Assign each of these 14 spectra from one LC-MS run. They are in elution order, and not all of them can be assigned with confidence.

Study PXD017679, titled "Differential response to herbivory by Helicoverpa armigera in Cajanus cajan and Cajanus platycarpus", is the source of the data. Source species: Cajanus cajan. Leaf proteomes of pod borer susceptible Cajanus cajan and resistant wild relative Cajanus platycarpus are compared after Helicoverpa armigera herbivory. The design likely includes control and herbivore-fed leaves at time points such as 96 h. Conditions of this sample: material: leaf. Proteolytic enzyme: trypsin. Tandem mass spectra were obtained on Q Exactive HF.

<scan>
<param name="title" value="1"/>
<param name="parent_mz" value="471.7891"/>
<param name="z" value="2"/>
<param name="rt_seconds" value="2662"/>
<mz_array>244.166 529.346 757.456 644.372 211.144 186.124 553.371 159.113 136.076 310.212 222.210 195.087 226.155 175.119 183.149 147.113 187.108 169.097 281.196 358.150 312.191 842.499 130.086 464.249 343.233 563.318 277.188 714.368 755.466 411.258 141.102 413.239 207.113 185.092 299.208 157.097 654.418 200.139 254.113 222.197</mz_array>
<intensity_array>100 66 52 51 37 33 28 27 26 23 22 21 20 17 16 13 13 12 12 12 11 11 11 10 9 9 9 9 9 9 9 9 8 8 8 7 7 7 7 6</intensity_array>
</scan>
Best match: VSTTPLVPK as its M+1 isotope
How sure: 0.99
Elemental formula: C43H76N10O13; Matched intensity: 42%; Observed mass: 941.564 Da (M+1 peak)
Fragment ions: 130.086 (y(1)-NH3), 147.113 (y(1)), 159.113 (a(2)), 169.097 (b(2)-H2O), 187.108 (b(2)), 226.155 (y(2)-H2O), 244.166 (y(2)), 277.188 (y(5)++), 310.212 (internal PLV), 312.191 (internal TPL), 343.233 (y(3)), 411.258 (internal TPLV), 413.239 (y(8)-NH3++), 553.371 (y(5)), 654.418 (y(6)), 755.466 (y(7)), 842.499 (y(8))

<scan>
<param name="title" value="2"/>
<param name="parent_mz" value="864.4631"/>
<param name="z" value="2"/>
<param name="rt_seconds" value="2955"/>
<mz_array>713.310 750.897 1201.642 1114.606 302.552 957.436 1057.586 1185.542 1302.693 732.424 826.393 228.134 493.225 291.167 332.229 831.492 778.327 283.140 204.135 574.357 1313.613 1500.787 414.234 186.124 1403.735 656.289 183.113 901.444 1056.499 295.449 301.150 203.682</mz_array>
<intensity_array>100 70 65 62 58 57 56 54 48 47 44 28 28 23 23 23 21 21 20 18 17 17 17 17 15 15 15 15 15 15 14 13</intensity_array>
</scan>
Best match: INPTTSGPEVSALEKK(cam)
How sure: 0.70
Observed mass: 1726.912 Da
Fragment ions: 186.124 (y(1)-H2O), 204.135 (y(1)), 228.134 (b(2)), 332.229 (y(2)), 574.357 (y(4)), 732.424 (y(6)), 750.897 (y(14)++), 831.492 (y(7)), 1057.586 (y(9)), 1114.606 (y(10)), 1201.642 (y(11)), 1302.693 (y(12)), 1403.735 (y(13)), 1500.787 (y(14))

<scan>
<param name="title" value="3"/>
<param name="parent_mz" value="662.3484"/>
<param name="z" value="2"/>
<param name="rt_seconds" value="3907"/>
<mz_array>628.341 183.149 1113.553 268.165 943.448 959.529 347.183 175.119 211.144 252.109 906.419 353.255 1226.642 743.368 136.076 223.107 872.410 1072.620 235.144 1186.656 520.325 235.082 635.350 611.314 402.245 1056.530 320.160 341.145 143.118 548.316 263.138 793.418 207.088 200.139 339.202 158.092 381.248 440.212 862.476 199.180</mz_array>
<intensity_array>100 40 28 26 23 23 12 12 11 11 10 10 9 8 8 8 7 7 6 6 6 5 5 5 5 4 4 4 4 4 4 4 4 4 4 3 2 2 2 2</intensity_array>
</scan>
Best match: PLGLAEDPENLR
How sure: 0.99
Elemental formula: C57H94N16O20; Matched intensity: 68%; Observed mass: 1322.682 Da
Fragment ions: 158.092 (y(1)-NH3), 175.119 (y(1)), 183.149 (a(2)), 211.144 (b(2)), 268.165 (b(3)), 341.145 (internal PEN), 353.255 (a(4)), 381.248 (b(4)), 402.245 (y(3)), 611.314 (y(5)-NH3), 628.341 (y(5)), 743.368 (y(6)), 872.410 (y(7)), 943.448 (y(8)), 1056.530 (y(9)), 1113.553 (y(10)), 1226.642 (y(11))

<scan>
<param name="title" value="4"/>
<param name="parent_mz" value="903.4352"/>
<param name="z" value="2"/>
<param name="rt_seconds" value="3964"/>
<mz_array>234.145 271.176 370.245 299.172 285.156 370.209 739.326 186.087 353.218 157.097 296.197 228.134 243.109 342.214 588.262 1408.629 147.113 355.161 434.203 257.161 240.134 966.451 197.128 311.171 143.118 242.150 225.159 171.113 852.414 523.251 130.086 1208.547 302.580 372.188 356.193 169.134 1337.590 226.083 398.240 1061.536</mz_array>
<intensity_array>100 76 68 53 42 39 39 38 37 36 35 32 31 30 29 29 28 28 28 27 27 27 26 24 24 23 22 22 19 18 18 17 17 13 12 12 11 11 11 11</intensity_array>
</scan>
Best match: VGAGLAENQNLSEAW(diox)SK
How sure: 0.90
Elemental formula: C76H120N22O29; Matched intensity: 57%; Observed mass: 1804.856 Da
Fragment ions: 130.086 (y(1)-NH3), 147.113 (y(1)), 157.097 (b(2)), 186.087 (internal GAG), 228.134 (b(3)), 234.145 (y(2)), 242.150 (internal AGL), 257.161 (a(4)), 285.156 (b(4)), 299.172 (internal GAGL), 356.193 (internal QNL), 370.245 (a(5)), 398.240 (b(5)), 434.203 (y(3)-H2O), 523.251 (y(4)), 739.326 (y(6)), 852.414 (y(7)), 966.451 (y(8)), 1208.547 (y(10)), 1337.590 (y(11)), 1408.629 (y(12))

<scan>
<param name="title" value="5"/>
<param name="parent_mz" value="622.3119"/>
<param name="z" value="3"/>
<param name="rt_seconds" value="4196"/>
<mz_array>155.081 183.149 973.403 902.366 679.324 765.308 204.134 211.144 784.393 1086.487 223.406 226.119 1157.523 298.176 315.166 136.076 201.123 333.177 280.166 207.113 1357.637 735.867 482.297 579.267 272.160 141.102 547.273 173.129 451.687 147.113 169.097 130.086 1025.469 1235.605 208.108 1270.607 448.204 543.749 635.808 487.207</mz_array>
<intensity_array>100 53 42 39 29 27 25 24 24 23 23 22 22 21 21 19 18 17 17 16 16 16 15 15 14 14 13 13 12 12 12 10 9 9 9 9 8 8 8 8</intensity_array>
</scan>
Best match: GPAPLSLALAHC(cam)DIDEGK as its M+1 isotope
How sure: 0.85
Elemental formula: C80H130N22O27S; Matched intensity: 46%; Observed mass: 1863.914 Da (M+1 peak)
Fragment ions: 130.086 (y(1)-NH3), 147.113 (y(1)), 155.081 (b(2)), 204.134 (y(2)), 208.108 (b(3)-H2O), 226.119 (b(3)), 272.160 (internal SLA), 280.166 (internal PLS-H2O), 298.176 (internal PLS), 315.166 (y(3)-H2O), 333.177 (y(3)), 448.204 (y(4)), 482.297 (internal PLSLA), 487.207 (y(8)++), 579.267 (y(10)++), 973.403 (y(8)), 1157.523 (y(10))

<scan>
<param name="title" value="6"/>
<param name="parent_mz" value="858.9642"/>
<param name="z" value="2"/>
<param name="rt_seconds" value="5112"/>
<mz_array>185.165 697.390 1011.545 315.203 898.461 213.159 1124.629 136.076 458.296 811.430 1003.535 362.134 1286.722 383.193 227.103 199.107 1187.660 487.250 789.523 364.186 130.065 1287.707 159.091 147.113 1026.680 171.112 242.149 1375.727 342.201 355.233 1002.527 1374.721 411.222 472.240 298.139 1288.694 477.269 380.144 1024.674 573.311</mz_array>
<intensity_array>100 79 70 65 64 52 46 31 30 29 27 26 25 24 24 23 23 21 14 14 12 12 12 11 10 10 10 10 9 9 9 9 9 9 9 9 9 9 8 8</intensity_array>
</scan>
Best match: LVESYILSNPLGDPAK as its M+1 isotope
How sure: 0.99
Elemental formula: C78H126N18O25; Matched intensity: 71%; Observed mass: 1715.914 Da (M+1 peak)
Fragment ions: 136.076 (immonium Y), 147.113 (y(1)), 171.112 (internal LG), 185.165 (a(2)), 213.159 (b(2)), 315.203 (y(3)), 342.201 (b(3)), 362.134 (internal ESY-H2O), 364.186 (internal SYI), 380.144 (internal ESY), 383.193 (internal PLGD), 411.222 (b(4)-H2O), 477.269 (internal SYIL), 487.250 (y(5)), 697.390 (y(7)), 811.430 (y(8)), 898.461 (y(9)), 1011.545 (y(10)), 1124.629 (y(11)), 1374.721 (y(13)), 1375.727 (y(13) isotope)

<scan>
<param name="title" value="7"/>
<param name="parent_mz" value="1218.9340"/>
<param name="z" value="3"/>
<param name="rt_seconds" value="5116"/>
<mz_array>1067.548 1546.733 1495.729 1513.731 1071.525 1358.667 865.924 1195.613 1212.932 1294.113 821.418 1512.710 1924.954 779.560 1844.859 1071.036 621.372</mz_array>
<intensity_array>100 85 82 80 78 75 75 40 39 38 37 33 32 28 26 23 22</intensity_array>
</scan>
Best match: RLTFTSDYAGISAEPISNPHHYQPYGEIFSVR as its M+2 isotope
How sure: 0.45
Not ruled out: RLTFTSDYAGISAEPISN(deam)PHHYQPYGEIFSVR as its M+1 isotope [0.10]
The extra dalton could be deamidation or an isotope peak.
Observed mass: 3653.780 Da (M+2 peak)
Fragment ions (first sequence): 621.372 (y(5)), 821.418 (b(7)), 1067.548 (y(9)), 1071.036 (y(18)++), 1195.613 (y(10)), 1358.667 (y(11)), 1495.729 (y(12)), 1512.710 (b(14))

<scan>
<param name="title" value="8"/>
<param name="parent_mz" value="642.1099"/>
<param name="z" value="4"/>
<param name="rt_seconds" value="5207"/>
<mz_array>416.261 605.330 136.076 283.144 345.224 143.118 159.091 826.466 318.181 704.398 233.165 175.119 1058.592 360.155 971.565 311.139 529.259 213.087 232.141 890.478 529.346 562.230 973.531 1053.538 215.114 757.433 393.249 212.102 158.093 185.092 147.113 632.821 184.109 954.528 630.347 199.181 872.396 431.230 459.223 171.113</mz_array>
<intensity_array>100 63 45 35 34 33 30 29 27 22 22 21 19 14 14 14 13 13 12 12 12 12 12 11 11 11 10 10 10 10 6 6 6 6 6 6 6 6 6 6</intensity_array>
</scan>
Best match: GLFIIDKEGVIQH(cam)STINNLAIGR
How sure: 0.50
Not ruled out: GLFIIDK(cam)EGVIQHSTINNLAIGR [0.20]
The peaks do not settle the modification site.
Observed mass: 2564.410 Da
Fragment ions (first sequence): 143.118 (a(2)), 158.093 (y(1)-NH3), 171.113 (b(2)), 175.119 (y(1)), 215.114 (y(2)-NH3), 232.141 (y(2)), 318.181 (b(3)), 345.224 (y(3)), 416.261 (y(4)), 529.346 (y(5)), 757.433 (y(7)), 954.528 (y(9)-NH3), 971.565 (y(9)), 973.531 (b(9)), 1058.592 (y(10))

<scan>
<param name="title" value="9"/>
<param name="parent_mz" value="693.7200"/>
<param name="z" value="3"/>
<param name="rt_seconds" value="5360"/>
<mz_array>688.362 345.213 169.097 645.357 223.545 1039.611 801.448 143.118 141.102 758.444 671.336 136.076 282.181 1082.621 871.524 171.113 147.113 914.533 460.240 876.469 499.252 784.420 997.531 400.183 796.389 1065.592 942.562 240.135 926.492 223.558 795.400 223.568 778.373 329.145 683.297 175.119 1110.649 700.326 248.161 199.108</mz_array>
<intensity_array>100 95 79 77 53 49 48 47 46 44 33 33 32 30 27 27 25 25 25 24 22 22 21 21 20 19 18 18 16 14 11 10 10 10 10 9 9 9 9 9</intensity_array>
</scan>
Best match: no confident match
Observed mass: 2078.138 Da

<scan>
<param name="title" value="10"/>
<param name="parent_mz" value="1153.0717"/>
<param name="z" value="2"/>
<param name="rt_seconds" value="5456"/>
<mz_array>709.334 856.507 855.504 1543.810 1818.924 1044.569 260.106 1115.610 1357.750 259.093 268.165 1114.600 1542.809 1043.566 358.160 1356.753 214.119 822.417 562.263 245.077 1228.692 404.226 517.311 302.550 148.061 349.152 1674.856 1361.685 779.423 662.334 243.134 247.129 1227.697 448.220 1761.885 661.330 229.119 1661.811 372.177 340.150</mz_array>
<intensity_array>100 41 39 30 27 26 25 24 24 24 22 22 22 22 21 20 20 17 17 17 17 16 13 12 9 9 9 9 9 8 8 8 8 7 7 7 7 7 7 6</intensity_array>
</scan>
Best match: VC(cam)VQGSMGEGALAGMPLQLAGTR as its M+2 isotope
How sure: 0.90
Elemental formula: C95H163N29O31S3; Matched intensity: 34%; Observed mass: 2304.129 Da (M+2 peak)
Fragment ions: 260.106 (b(2)), 404.226 (y(4)), 517.311 (y(5)), 855.504 (y(8)), 856.507 (y(8) isotope), 1043.566 (y(10)), 1044.569 (y(10) isotope), 1114.600 (y(11)), 1115.610 (y(11) isotope), 1227.697 (y(12)), 1228.692 (y(12) isotope)

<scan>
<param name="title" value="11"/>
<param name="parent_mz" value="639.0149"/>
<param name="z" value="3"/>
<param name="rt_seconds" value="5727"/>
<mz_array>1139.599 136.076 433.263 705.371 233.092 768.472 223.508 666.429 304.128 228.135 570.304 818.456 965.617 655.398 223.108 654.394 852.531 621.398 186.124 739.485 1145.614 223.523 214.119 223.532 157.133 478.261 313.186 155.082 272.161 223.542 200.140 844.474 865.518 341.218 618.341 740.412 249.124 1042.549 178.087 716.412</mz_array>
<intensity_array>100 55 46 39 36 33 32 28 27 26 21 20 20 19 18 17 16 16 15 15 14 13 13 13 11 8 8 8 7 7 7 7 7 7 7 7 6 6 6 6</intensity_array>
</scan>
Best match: YSALLNIPSHLSAVMAAR as its M+1 isotope
How sure: 0.90
Elemental formula: C85H140N24O24S; Matched intensity: 51%; Observed mass: 1914.023 Da (M+1 peak)
Fragment ions: 136.076 (immonium Y), 200.140 (internal LN-CO), 223.108 (a(2)), 228.135 (internal LN), 233.092 (b(2)-H2O), 272.161 (internal SAL), 304.128 (b(3)-H2O), 341.218 (internal LLN), 478.261 (y(9)++), 570.304 (y(11)++), 618.341 (y(6)), 705.371 (y(7)), 740.412 (y(14)++), 818.456 (y(8)), 1042.549 (y(10)), 1139.599 (y(11))

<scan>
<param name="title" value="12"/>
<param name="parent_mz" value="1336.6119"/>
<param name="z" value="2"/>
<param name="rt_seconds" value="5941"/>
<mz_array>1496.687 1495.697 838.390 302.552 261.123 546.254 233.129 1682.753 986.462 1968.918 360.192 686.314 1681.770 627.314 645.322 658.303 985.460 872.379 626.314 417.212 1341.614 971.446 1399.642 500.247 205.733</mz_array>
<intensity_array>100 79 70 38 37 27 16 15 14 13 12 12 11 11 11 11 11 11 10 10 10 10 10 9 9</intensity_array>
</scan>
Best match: ADGTPYVGEVWPGPC(cam)VFPDYTQSK as its M+2 isotope
How sure: 0.90
Elemental formula: C122H172N28O38S; Matched intensity: 56%; Observed mass: 2671.209 Da (M+2 peak)
Fragment ions: 360.192 (internal PYV), 417.212 (internal PYVG), 546.254 (internal PYVGE), 626.314 (y(5)), 627.314 (y(5) isotope), 645.322 (internal PYVGEV), 658.303 (internal PGPC(cam)VF), 686.314 (b(7)-H2O), 838.390 (y(7)), 872.379 (b(9)-H2O), 971.446 (b(10)-H2O), 985.460 (y(8)), 986.462 (y(8) isotope), 1341.614 (y(11)), 1495.697 (y(13)), 1681.770 (y(14))

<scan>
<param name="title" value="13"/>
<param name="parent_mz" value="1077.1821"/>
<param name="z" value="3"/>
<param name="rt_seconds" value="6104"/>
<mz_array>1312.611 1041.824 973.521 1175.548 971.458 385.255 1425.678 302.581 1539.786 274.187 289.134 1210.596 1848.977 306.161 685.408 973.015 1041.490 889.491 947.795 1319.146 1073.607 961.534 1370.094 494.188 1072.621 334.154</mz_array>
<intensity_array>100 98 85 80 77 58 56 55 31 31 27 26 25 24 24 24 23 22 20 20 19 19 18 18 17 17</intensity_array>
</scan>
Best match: WFC(cam)VESGSTDNPPVILIHGFPSQAYSYR as its M+2 isotope
How sure: 0.85
Elemental formula: C148H211N37O43S; Matched intensity: 47%; Observed mass: 3228.524 Da (M+2 peak)
Fragment ions: 306.161 (a(2)), 334.154 (b(2)), 494.188 (b(3)), 971.458 (y(8)), 973.015 (y(17)++), 973.521 (y(17)++ isotope), 1175.548 (y(10)), 1312.611 (y(11)), 1425.678 (y(12))

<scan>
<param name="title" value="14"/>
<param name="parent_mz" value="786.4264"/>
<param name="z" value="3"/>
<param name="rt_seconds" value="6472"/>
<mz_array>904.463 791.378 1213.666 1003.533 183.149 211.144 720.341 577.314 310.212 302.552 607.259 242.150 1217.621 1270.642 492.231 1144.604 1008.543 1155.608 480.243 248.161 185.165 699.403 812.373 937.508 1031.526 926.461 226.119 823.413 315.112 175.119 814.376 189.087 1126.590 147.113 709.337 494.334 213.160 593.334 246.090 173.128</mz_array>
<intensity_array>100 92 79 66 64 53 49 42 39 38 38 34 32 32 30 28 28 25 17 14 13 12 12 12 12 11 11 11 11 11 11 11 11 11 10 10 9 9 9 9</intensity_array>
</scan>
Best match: VKD(me)GSVVNMSLPIVLAIDDETK
How sure: 0.70
Not ruled out: VK(me)DGSVVNMSLPIVLAIDDETK [0.15]
The peaks do not settle the modification site.
Observed mass: 2356.257 Da
Fragment ions (first sequence): 147.113 (y(1)), 185.165 (internal IV-CO), 211.144 (b(2)-NH3), 213.160 (internal IV), 246.090 (internal NM), 248.161 (y(2)), 310.212 (internal PIV), 492.231 (y(4)), 494.334 (internal PIVLA), 607.259 (y(5)), 699.403 (b(7)), 720.341 (y(6)), 791.378 (y(7)), 904.463 (y(8)), 1003.533 (y(9)), 1031.526 (b(10)), 1126.590 (b(11)-H2O), 1144.604 (b(11)), 1213.666 (y(11))